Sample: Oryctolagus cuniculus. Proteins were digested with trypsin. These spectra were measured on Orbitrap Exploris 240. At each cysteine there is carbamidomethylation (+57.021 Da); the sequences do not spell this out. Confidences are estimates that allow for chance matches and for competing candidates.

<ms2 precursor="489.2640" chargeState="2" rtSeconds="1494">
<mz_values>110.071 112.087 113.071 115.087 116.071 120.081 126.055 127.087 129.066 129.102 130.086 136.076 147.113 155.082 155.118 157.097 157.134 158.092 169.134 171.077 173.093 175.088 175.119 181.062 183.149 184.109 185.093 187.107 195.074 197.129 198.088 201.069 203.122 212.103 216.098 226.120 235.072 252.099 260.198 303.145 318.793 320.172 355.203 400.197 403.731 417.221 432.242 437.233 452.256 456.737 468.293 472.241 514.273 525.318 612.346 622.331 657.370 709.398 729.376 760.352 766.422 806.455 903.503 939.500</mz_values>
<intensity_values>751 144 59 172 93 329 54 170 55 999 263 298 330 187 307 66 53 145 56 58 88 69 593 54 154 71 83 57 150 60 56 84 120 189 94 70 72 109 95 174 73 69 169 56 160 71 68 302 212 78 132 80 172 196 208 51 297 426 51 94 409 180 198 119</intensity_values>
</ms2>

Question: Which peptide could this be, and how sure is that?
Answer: NPGPSGPPVR
Certainty: almost certain
Other candidates: n/a

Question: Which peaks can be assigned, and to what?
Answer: 112.087 is immonium R-NH3; 158.092 is y1-NH3; 175.119 is y1; 184.109 is a2; 195.074 is b2-NH3; 212.103 is b2; 252.099 is b3-NH3; 355.203 is y7 2+; 432.242 is y9 2+; 468.293 is y4; 525.318 is y5; 612.346 is y6; 709.398 is y7; 766.422 is y8